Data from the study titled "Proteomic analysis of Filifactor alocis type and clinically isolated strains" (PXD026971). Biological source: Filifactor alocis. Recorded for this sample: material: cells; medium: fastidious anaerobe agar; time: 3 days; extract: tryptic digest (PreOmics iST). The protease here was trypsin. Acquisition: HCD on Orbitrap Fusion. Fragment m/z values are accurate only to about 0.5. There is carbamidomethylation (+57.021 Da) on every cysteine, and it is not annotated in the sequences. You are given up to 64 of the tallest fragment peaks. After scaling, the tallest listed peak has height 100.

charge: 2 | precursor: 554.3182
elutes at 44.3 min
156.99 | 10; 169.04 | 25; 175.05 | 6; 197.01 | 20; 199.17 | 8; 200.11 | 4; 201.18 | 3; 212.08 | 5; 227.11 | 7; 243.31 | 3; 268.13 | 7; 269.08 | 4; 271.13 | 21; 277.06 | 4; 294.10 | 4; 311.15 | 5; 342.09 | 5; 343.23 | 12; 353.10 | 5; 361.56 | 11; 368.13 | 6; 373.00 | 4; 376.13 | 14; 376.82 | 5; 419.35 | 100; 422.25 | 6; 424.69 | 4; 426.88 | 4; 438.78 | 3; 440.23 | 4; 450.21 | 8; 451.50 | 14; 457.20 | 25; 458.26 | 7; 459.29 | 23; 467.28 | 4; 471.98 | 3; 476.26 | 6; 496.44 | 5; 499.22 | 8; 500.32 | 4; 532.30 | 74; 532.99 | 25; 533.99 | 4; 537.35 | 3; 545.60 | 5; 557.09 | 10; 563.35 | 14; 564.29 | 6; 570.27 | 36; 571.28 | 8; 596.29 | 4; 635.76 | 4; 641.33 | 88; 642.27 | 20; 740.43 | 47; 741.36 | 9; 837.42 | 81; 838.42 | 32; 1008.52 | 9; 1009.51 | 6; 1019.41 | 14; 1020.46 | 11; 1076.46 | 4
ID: VGNPVAINPAR (99%)
PTMs: none
Molecular formula: C48H82N16O14
Calculated mass: 1106.6196 Da
Mass error: +2.0 ppm
Share of listed intensity explained: 58%
Bonds covered: 9 of 10
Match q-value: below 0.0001
Protein: phosphoserine phosphatase (HMPREF0389_01116, D6GQY8)
Residues: 191-201
Ion assignments:
156.99 | 10 "b2"; 169.04 | 25 "unknown"; 175.05 | 6 "y1"; 197.01 | 20 "unknown"; 199.17 | 8 "unknown"; 200.11 | 4 "unknown"; 201.18 | 3 "unknown"; 212.08 | 5 "unknown"; 227.11 | 7 "unknown"; 243.31 | 3 "unknown"; 268.13 | 7 "unknown"; 269.08 | 4 "unknown"; 271.13 | 21 "b3"; 277.06 | 4 "unknown"; 294.10 | 4 "unknown"; 311.15 | 5 "unknown"; 342.09 | 5 "unknown"; 343.23 | 12 "y3"; 353.10 | 5 "unknown"; 361.56 | 11 "unknown"; 368.13 | 6 "b4"; 373.00 | 4 "unknown"; 376.13 | 14 "unknown"; 376.82 | 5 "unknown"; 419.35 | 100 "y8 2+"; 422.25 | 6 "unknown"; 424.69 | 4 "unknown"; 426.88 | 4 "unknown"; 438.78 | 3 "unknown"; 440.23 | 4 "y4-NH3"; 450.21 | 8 "b5-NH3"; 451.50 | 14 "unknown"; 457.20 | 25 "y4"; 458.26 | 7 "y4 isotope"; 459.29 | 23 "unknown"; 467.28 | 4 "b5"; 471.98 | 3 "unknown"; 476.26 | 6 "y9 2+"; 496.44 | 5 "unknown"; 499.22 | 8 "unknown"; 500.32 | 4 "unknown"; 532.30 | 74 "unknown"; 532.99 | 25 "unknown"; 533.99 | 4 "unknown"; 537.35 | 3 "unknown"; 545.60 | 5 "unknown"; 557.09 | 10 "unknown"; 563.35 | 14 "unknown"; 564.29 | 6 "unknown"; 570.27 | 36 "y5"; 571.28 | 8 "y5 isotope"; 596.29 | 4 "unknown"; 635.76 | 4 "unknown"; 641.33 | 88 "y6"; 642.27 | 20 "y6 isotope"; 740.43 | 47 "y7"; 741.36 | 9 "y7 isotope"; 837.42 | 81 "y8"; 838.42 | 32 "y8 isotope"; 1008.52 | 9 "y10"; 1009.51 | 6 "y10 isotope"; 1019.41 | 14 "unknown"; 1020.46 | 11 "unknown"; 1076.46 | 4 "unknown"